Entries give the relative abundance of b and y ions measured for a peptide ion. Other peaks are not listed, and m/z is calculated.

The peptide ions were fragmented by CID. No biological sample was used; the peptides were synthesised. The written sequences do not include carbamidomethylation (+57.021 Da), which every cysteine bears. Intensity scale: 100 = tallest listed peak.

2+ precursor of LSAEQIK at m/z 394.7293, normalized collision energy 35
147.113 (int. 2.8) [y1] 201.123 (int. 31.9) [b2] 260.197 (int. 1.8) [y2] 272.160 (int. 0.5) [b3] 294.671 (int. 2.3) [y5(2+)] 338.187 (int. 1.0) [y6(2+)] 388.255 (int. 2.4) [y3] 401.203 (int. 0.7) [b4] 517.298 (int. 10.7) [y4] 529.262 (int. 1.4) [b5]
588.335 (int. 100.0) [y5] 642.346 (int. 4.0) [b6] 675.367 (int. 39.3) [y6]

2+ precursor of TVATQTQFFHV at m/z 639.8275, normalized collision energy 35
201.123 (int. 22.2) [b2] 255.145 (int. 16.7) [y2] 272.160 (int. 16.8) [b3] 339.174 (int. 0.5) [y5(2+)] 373.208 (int. 10.8) [b4] 402.214 (int. 19.4) [y3] 453.727 (int. 8.8) [y7(2+)] 501.267 (int. 13.0) [b5] 504.251 (int. 7.4) [y8(2+)] 539.769 (int. 56.5) [y9(2+)]
549.282 (int. 61.7) [y4] 581.288 (int. 25.0) [b10(2+)] 589.304 (int. 3.2) [y10(2+)] 602.314 (int. 7.0) [b6] 677.341 (int. 26.8) [y5] 730.373 (int. 14.9) [b7] 778.388 (int. 70.6) [y6] 877.441 (int. 7.0) [b8] 906.447 (int. 31.0) [y7] 1007.495 (int. 51.1) [y8]
1024.510 (int. 7.1) [b9] 1078.532 (int. 100.0) [y9] 1161.569 (int. 0.2) [b10] 1177.600 (int. 0.1) [y10]

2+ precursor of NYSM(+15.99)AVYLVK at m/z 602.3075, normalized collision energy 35
246.181 (int. 5.1) [y2] 278.114 (int. 21.6) [b2] 311.202 (int. 1.0) [y5(2+)] 359.265 (int. 9.7) [y3] 365.146 (int. 4.2) [b3] 420.238 (int. 0.3) [y7(2+)] 463.754 (int. 6.5) [y8(2+)] 512.181 (int. 2.6) [b4] 522.329 (int. 24.4) [y4] 545.286 (int. 13.3) [y9(2+)]
583.218 (int. 8.6) [b5] 621.397 (int. 6.7) [y5] 682.286 (int. 9.9) [b6] 692.434 (int. 11.0) [y6] 839.470 (int. 17.0) [y7] 845.350 (int. 3.6) [b7] 926.502 (int. 100.0) [y8] 958.434 (int. 6.0) [b8] 1057.502 (int. 21.0) [b9] 1089.565 (int. 1.5) [y9]

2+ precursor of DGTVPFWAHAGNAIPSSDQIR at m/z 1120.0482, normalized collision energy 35
373.172 (int. 0.3) [b4] 416.262 (int. 8.0) [y3] 470.225 (int. 0.2) [b5] 531.289 (int. 2.4) [y4] 570.267 (int. 0.3) [b11(2+)] 579.299 (int. 0.1) [y11(2+)] 617.293 (int. 2.2) [b6] 618.321 (int. 2.0) [y5] 627.289 (int. 0.4) [b12(2+)] 683.347 (int. 2.6) [y13(2+)]
705.353 (int. 2.2) [y6] 718.866 (int. 1.2) [y14(2+)] 719.349 (int. 1.2) [b14(2+)] 802.405 (int. 100.0) [y7] 803.372 (int. 44.4) [b7] 811.905 (int. 5.0) [y15(2+)] 874.409 (int. 2.4) [b8] 885.440 (int. 0.8) [y16(2+)] 912.421 (int. 0.4) [b18(2+)] 915.489 (int. 10.5) [y8]
933.966 (int. 83.6) [y17(2+)] 976.450 (int. 0.8) [b19(2+)] 983.500 (int. 7.2) [y18(2+)] 986.527 (int. 8.4) [y9] 1011.468 (int. 9.4) [b9] 1034.024 (int. 3.0) [y19(2+)] 1062.535 (int. 49.8) [y20(2+)] 1082.505 (int. 11.2) [b10] 1100.569 (int. 3.5) [y10]

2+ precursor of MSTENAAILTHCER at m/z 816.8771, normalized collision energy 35
304.162 (int. 3.0) [y2] 320.127 (int. 0.6) [b3] 449.170 (int. 1.4) [b4] 464.192 (int. 25.6) [y3] 464.737 (int. 8.5) [y7(2+)] 500.256 (int. 10.4) [y8(2+)] 563.213 (int. 7.4) [b5] 585.285 (int. 4.0) [b11(2+)] 592.796 (int. 19.7) [y10(2+)] 601.251 (int. 73.8) [y4]
634.250 (int. 19.1) [b6] 657.317 (int. 17.5) [y11(2+)] 665.300 (int. 0.4) [b12(2+)] 702.299 (int. 100.0) [y5] 705.287 (int. 12.2) [b7] 707.841 (int. 35.7) [y12(2+)] 729.821 (int. 6.7) [b13(2+)] 751.357 (int. 18.2) [y13(2+)] 928.467 (int. 83.3) [y7] 931.455 (int. 8.0) [b9]
999.504 (int. 91.1) [y8] 1032.503 (int. 20.7) [b10] 1070.541 (int. 27.0) [y9] 1169.562 (int. 19.5) [b11] 1184.584 (int. 24.3) [y10] 1313.627 (int. 3.9) [y11] 1329.593 (int. 3.4) [b12] 1414.674 (int. 1.8) [y12] 1458.635 (int. 10.4) [b13] 1501.706 (int. 0.7) [y13]

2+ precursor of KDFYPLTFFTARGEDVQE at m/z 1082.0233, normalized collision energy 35
375.187 (int. 1.5) [y3] 391.198 (int. 2.1) [b3] 490.214 (int. 1.1) [y4] 554.261 (int. 14.0) [b4] 576.270 (int. 0.8) [y10(2+)] 580.295 (int. 0.4) [b9(2+)] 619.257 (int. 1.8) [y5] 649.804 (int. 0.7) [y11(2+)] 651.314 (int. 1.3) [b5] 666.337 (int. 0.4) [b11(2+)]
676.278 (int. 2.6) [y6] 700.328 (int. 1.2) [y12(2+)] 744.388 (int. 0.7) [b12(2+)] 764.398 (int. 6.3) [b6] 772.898 (int. 0.7) [b13(2+)] 805.396 (int. 5.2) [y14(2+)] 832.380 (int. 7.5) [y7] 837.420 (int. 8.9) [b14(2+)] 865.445 (int. 8.5) [b7] 886.928 (int. 5.8) [y15(2+)]
894.933 (int. 52.0) [b15(2+)] 903.417 (int. 11.0) [y8] 944.467 (int. 21.4) [b16(2+)] 960.462 (int. 2.4) [y16(2+)] 1004.464 (int. 18.6) [y9] 1008.497 (int. 21.4) [b17(2+)] 1012.514 (int. 10.1) [b8] 1017.976 (int. 15.2) [y17(2+)] 1151.533 (int. 27.2) [y10] 1159.582 (int. 6.2) [b9]
1260.630 (int. 3.6) [b10] 1298.601 (int. 29.2) [y11] 1331.667 (int. 3.3) [b11] 1399.649 (int. 23.0) [y12] 1487.768 (int. 6.0) [b12] 1512.733 (int. 6.5) [y13] 1544.790 (int. 1.1) [b13] 1609.786 (int. 100.0) [y14] 1673.832 (int. 2.6) [b14] 1772.849 (int. 8.9) [y15]
1788.859 (int. 7.4) [b15] 1887.928 (int. 4.0) [b16] 1919.917 (int. 6.4) [y16]

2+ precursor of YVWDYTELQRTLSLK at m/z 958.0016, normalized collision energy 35
347.229 (int. 12.3) [y3] 423.264 (int. 0.2) [y7(2+)] 449.218 (int. 2.7) [b3] 460.313 (int. 4.4) [y4] 544.327 (int. 1.5) [y9(2+)] 561.361 (int. 7.7) [y5] 564.245 (int. 9.1) [b4] 594.851 (int. 1.3) [y10(2+)] 676.383 (int. 52.0) [y11(2+)] 677.825 (int. 10.0) [b10(2+)]
717.462 (int. 25.6) [y6] 727.309 (int. 6.9) [b5] 728.349 (int. 5.1) [b11(2+)] 733.896 (int. 14.2) [y12(2+)] 784.891 (int. 2.1) [b12(2+)] 826.936 (int. 100.0) [y13(2+)] 828.356 (int. 34.8) [b6] 828.407 (int. 34.8) [b13(2+)] 845.520 (int. 20.9) [y7] 876.470 (int. 12.2) [y14(2+)]
884.949 (int. 3.7) [b14(2+)] 1070.483 (int. 9.1) [b8] 1087.647 (int. 19.0) [y9] 1188.695 (int. 25.3) [y10] 1198.542 (int. 3.0) [b9] 1351.758 (int. 26.2) [y11] 1354.643 (int. 13.5) [b10] 1455.690 (int. 5.7) [b11] 1466.785 (int. 12.6) [y12] 1568.774 (int. 20.0) [b12]
1652.864 (int. 4.8) [y13] 1655.806 (int. 9.5) [b13] 1751.933 (int. 1.1) [y14] 1768.891 (int. 11.2) [b14]

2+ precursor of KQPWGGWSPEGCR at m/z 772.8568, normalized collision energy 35
257.161 (int. 5.1) [b2] 327.672 (int. 0.5) [b6(2+)] 335.150 (int. 0.7) [y2] 353.153 (int. 0.6) [y6(2+)] 354.214 (int. 0.9) [b3] 392.171 (int. 9.6) [y3] 446.193 (int. 0.2) [y7(2+)] 464.227 (int. 0.6) [b8(2+)] 503.214 (int. 0.6) [y9(2+)] 512.754 (int. 1.2) [b9(2+)]
521.214 (int. 1.3) [y4] 540.293 (int. 2.4) [b4] 577.275 (int. 0.5) [b10(2+)] 596.254 (int. 3.2) [y10(2+)] 597.314 (int. 2.5) [b5] 618.266 (int. 20.0) [y5] 644.780 (int. 47.1) [y11(2+)] 654.336 (int. 1.4) [b6] 685.801 (int. 2.2) [b12(2+)] 705.298 (int. 22.9) [y6]
708.809 (int. 12.2) [y12(2+)] 840.415 (int. 4.2) [b7] 891.378 (int. 6.1) [y7] 927.447 (int. 4.5) [b8] 948.399 (int. 10.3) [y8] 1005.421 (int. 24.7) [y9] 1024.500 (int. 0.5) [b9] 1153.542 (int. 6.9) [b10] 1191.500 (int. 4.9) [y10] 1210.564 (int. 0.3) [b11]
1288.553 (int. 100.0) [y11] 1370.595 (int. 2.1) [b12] 1416.611 (int. 1.3) [y12]

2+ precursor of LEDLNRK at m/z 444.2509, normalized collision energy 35
147.113 (int. 4.4) [y1] 243.134 (int. 28.9) [b2] 265.674 (int. 7.3) [y4(2+)] 303.214 (int. 3.3) [y2] 323.188 (int. 54.1) [y5(2+)] 358.161 (int. 28.3) [b3] 371.198 (int. 3.3) [b6(2+)] 387.709 (int. 39.3) [y6(2+)] 417.257 (int. 18.6) [y3] 471.245 (int. 2.3) [b4]
530.341 (int. 28.5) [y4] 585.288 (int. 2.7) [b5] 645.368 (int. 100.0) [y5] 741.389 (int. 10.0) [b6] 774.410 (int. 11.5) [y6]

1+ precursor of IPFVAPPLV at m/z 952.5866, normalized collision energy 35
328.223 (int. 4.3) [y3] 358.213 (int. 0.5) [b3] 425.276 (int. 100.0) [y4] 457.281 (int. 1.7) [b4] 496.313 (int. 10.2) [y5] 528.318 (int. 11.7) [b5] 595.381 (int. 0.7) [y6] 625.371 (int. 4.8) [b6] 722.424 (int. 1.7) [b7] 742.450 (int. 1.0) [y7]
835.508 (int. 16.7) [b8] 839.503 (int. 2.8) [y8]